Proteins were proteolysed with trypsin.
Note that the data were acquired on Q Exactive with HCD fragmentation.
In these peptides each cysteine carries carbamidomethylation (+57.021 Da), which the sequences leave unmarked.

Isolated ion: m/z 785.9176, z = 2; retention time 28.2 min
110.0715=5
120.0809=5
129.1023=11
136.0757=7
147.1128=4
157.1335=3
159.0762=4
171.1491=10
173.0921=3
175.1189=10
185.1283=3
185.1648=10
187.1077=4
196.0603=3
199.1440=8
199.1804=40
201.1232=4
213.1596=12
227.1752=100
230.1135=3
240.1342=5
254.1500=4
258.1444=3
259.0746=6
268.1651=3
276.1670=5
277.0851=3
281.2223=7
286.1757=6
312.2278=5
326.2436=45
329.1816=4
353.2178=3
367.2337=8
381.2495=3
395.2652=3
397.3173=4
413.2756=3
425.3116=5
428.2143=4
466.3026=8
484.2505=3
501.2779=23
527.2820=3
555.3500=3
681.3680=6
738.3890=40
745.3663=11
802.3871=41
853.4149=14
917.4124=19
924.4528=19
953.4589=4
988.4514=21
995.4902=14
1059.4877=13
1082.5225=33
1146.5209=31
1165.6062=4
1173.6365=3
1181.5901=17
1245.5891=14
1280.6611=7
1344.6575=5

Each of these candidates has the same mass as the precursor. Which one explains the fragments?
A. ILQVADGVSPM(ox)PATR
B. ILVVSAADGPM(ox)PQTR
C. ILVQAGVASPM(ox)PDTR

The answer is B.

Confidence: 95%
Matched peaks: 227.1752 = b2, 326.2436 = b3, 802.3871 = y7, 738.3890 = y7-CH4SO, 199.1804 = a2, 1082.5225 = y11-CH4SO, 1146.5209 = y11, 501.2779 = y4, 988.4514 = y9, 917.4124 = y8, 924.4528 = y9-CH4SO, 1181.5901 = y12-CH4SO, 1245.5891 = y12, 853.4149 = y8-CH4SO, 995.4902 = y10-CH4SO, 1059.4877 = y10, 213.1596 = int(LV), 745.3663 = y6, 175.1189 = y1, 185.1648 = int(LV-CO), 171.1491 = int(VV-CO), 199.1440 = int(VV), 1280.6611 = y13-CH4SO, 286.1757 = int(VVS), 681.3680 = y6-CH4SO, 425.3116 = b4, 276.1670 = y2, 312.2278 = int(LVV), 1344.6575 = y13, 240.1342 = int(VSA-H2O), 329.1816 = int(VSAA), 397.3173 = a4, 187.1077 = int(VS), 159.0762 = int(SA), 258.1444 = int(VSA), 268.1651 = int(VVS-H2O), 230.1135 = int(QT), 484.2505 = y4-NH3